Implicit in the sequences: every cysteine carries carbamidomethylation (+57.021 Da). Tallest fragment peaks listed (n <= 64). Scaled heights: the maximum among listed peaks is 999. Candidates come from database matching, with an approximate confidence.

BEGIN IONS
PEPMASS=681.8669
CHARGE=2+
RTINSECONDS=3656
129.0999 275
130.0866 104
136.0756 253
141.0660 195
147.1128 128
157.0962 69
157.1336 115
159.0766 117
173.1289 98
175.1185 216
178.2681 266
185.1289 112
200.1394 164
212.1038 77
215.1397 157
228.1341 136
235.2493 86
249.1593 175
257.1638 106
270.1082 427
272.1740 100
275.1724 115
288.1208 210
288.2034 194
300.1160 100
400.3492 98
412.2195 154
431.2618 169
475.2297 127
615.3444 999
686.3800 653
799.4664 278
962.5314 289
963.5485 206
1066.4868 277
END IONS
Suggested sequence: GTEIYIAPSGVQK
Chance of being right: 0.99
Mods: none; Elemental formula: C61H99N15O20; Share of listed intensity explained: 63%; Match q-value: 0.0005; From protein: Probable methylthioribulose-1-phosphate dehydratase (g.14519, A0A1B6EYI9); Protein positions: 40-52; Stretches of unproven order: G1-T2, P8-S9, G10-V11
Fragment assignments: y6 615.34; y7 686.38; b3-H2O 270.11; y9 962.53; y8 799.47; imm. Y 136.08; b3 288.12; b2-H2O 141.07; y4 431.26; VQ-CO internal 200.14; VQ internal 228.13; y1 147.11; b2 159.08; IA-CO internal 157.13; y2 275.17; IA internal 185.13; y1-NH3 130.09; GV internal 157.10

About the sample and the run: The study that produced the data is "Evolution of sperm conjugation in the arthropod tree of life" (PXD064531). The sample: organism: Cuerna striata; material: spermatostyles (pooled from several males); extract: SDS-PAGE gel slice, in-gel tryptic digest; fraction: gel slice 3. The enzyme used for digestion was trypsin. Acquisition instrument: Orbitrap Fusion Lumos.